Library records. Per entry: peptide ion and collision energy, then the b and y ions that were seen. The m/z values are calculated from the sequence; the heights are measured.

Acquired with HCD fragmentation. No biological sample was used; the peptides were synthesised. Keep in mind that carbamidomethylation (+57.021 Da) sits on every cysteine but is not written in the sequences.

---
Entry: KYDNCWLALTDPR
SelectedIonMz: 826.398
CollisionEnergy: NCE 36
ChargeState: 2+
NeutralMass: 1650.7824
msms:
  272.172: 100  # y2
  175.119: 12  # y1
  672.367: 3  # y6
  407.193: 3  # b3
  785.452: 2  # y7
  971.531: 2  # y8
  1051.467: 2  # b8
  867.345: 2  # b6
  980.429: 2  # b7
  1360.631: 1  # y11
  521.235: 1  # b4
  1131.562: 1  # y9
  1380.625: 1  # b11
  601.330: 1  # y5
  681.266: 1  # b5
  292.166: 1  # b2
  1245.604: 1  # y10
  1523.695: 1  # y12
  1164.551: 1  # b9
  488.246: 1  # y4

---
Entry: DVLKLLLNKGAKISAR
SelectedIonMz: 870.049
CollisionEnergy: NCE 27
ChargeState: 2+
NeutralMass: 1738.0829
msms:
  1170.732: 100  # y11
  1057.648: 99  # y10
  944.564: 95  # y9
  702.426: 94  # y7
  569.366: 81  # b5
  706.459: 62  # y13++
  682.450: 56  # b6
  1283.816: 54  # y12
  763.001: 53  # y14++
  830.521: 52  # y8
  328.187: 47  # b3
  215.103: 44  # b2
  175.119: 44  # y1
  333.188: 33  # y3
  812.535: 33  # y15++
  795.534: 31  # b7
  642.411: 30  # y12++
  1037.672: 25  # b9
  446.272: 22  # y4
  456.282: 19  # b4
  909.577: 15  # b8

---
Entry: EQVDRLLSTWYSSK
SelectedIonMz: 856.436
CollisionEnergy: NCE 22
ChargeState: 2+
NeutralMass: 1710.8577
msms:
  791.915: 100  # y13++
  321.177: 83  # y3
  620.838: 76  # y10++
  854.473: 63  # b7
  484.240: 63  # y4
  858.399: 57  # y7
  1391.695: 55  # b11
  1228.632: 50  # b10
  234.145: 45  # y2
  1042.553: 41  # b9
  1478.727: 37  # b12
  147.113: 30  # y1
  670.320: 30  # y5
  771.367: 27  # y6
  941.505: 24  # b8
  741.389: 22  # b6
  1240.668: 22  # y10
  472.204: 15  # b4
  783.383: 14  # b13++
  258.108: 13  # b2

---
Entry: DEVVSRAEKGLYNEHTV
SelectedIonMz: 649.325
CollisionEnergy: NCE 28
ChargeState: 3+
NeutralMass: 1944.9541
msms:
  245.077: 100  # b2
  801.915: 53  # y14++
  851.450: 43  # y15++
  344.145: 33  # b3
  219.134: 28  # y2
  864.421: 28  # b15++
  752.381: 25  # y13++
  110.071: 19  # immonium H
  762.342: 16  # y6
  595.296: 14  # y10++
  932.447: 14  # y8
  886.427: 14  # b8
  795.892: 13  # b14++
  599.278: 12  # y5
  536.275: 12  # b10++
  356.193: 10  # y3
  592.817: 8  # b11++
  1014.521: 6  # b9
  443.214: 5  # b4
  530.775: 5  # y9++
  686.347: 4  # b6
  875.426: 3  # y7
  118.086: 3  # y1
  757.384: 3  # b7
  708.865: 3  # y12++
  485.235: 3  # y4
  731.370: 2  # b13++
  630.815: 2  # y11++
  507.764: 2  # b9++
  1071.543: 2  # b10
  1060.542: 2  # y9
  674.349: 2  # b12++
  381.674: 1  # y6++
  1347.690: 1  # b12

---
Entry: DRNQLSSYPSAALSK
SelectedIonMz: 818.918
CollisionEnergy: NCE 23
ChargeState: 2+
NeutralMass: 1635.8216
msms:
  761.405: 100  # y14++
  234.145: 84  # y2
  964.448: 51  # b8
  673.388: 50  # y7
  645.807: 40  # b12++
  347.229: 39  # y3
  1403.691: 29  # b13
  418.266: 24  # y4
  1290.607: 24  # b12
  147.113: 22  # y1
  801.385: 20  # b7
  627.321: 14  # b5
  745.865: 14  # b14++
  702.349: 14  # b13++
  610.289: 13  # b11++
  1219.570: 12  # b11
  489.303: 10  # y5
  1490.723: 9  # b14
  714.353: 8  # b6
  836.451: 6  # y8
  272.135: 5  # b2
  531.254: 5  # b9++
  923.483: 5  # y9
  574.770: 5  # b10++
  514.237: 5  # b4
  386.178: 4  # b3
  1148.533: 4  # b10
  482.728: 3  # b8++
  1365.701: 3  # y13
  576.335: 3  # y6
  1123.599: 2  # y11

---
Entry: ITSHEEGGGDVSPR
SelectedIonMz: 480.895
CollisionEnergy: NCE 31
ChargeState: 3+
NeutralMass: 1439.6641
msms:
  664.297: 100  # y13++
  272.172: 99  # y2
  359.204: 94  # y3
  458.272: 56  # y4
  570.257: 54  # y11++
  613.773: 40  # y12++
  744.363: 36  # y8
  1002.449: 26  # y10
  175.119: 21  # y1
  983.406: 21  # b10
  873.406: 20  # y9
  630.321: 15  # y6
  215.139: 14  # b2
  573.299: 14  # y5
  687.342: 9  # y7
  492.207: 7  # b10++
  229.640: 7  # y4++
  697.315: 6  # b6
  568.273: 6  # b5
  811.358: 6  # b8
  868.380: 6  # b9
  754.337: 5  # b7
  434.693: 5  # b9++
  633.784: 5  # b13++
  439.230: 4  # b4
  406.183: 2  # b8++
  287.153: 2  # y5++
  136.589: 2  # y2++
  180.106: 2  # y3++

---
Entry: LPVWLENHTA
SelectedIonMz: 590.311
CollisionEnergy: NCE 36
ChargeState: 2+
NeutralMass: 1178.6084
msms:
  870.410: 100  # y7
  211.144: 96  # b2
  684.331: 45  # y6
  328.162: 41  # y3
  969.479: 32  # y8
  571.247: 27  # y5
  442.204: 25  # y4
  496.292: 24  # b4
  310.213: 19  # b3
  1066.532: 14  # y9
  191.103: 12  # y2
  533.769: 9  # y9++
  738.419: 4  # b6
  609.376: 4  # b5

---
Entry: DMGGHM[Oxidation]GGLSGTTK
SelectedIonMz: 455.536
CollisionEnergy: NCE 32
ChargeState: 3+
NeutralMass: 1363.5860
msms:
  559.767: 100  # y12++
  720.389: 85  # y8
  502.745: 56  # y10++
  493.262: 47  # y5
  147.113: 29  # y1
  248.160: 28  # y2
  867.424: 27  # y9
  625.287: 21  # y13++
  406.230: 19  # y4
  663.367: 15  # y7
  531.256: 14  # y11++
  247.075: 13  # b2
  349.208: 7  # y3
  606.346: 7  # y6
  759.255: 4  # b8